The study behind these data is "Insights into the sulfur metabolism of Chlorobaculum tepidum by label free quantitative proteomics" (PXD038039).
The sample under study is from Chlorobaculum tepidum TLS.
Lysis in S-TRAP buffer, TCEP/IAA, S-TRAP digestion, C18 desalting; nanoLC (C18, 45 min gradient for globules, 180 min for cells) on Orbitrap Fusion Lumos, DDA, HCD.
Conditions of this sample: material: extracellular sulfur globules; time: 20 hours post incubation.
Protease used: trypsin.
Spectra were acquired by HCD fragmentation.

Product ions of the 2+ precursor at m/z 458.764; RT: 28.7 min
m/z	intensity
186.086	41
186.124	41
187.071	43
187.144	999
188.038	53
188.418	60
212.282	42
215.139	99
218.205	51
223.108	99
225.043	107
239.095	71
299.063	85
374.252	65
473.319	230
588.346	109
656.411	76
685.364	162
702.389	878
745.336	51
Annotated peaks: y3 at 374.252, y4 at 473.319, y5 at 588.346, y6 at 702.389, b2 at 215.139, y6-NH3 at 685.364, a2 at 187.144
Top hit: TINDVAKR (secure)
Monoisotopic mass: 915.5138 Da | Share of listed intensity explained: 76% | Cleavages seen: 4 of 7 | Protein match: Magnesium-chelatase 38 kDa subunit (bchI, Q93SW1) | Protein's organism: Chlorobaculum tepidum | Precursor neutral mass: 915.513 Da | Cleavage: one end was not made by the enzyme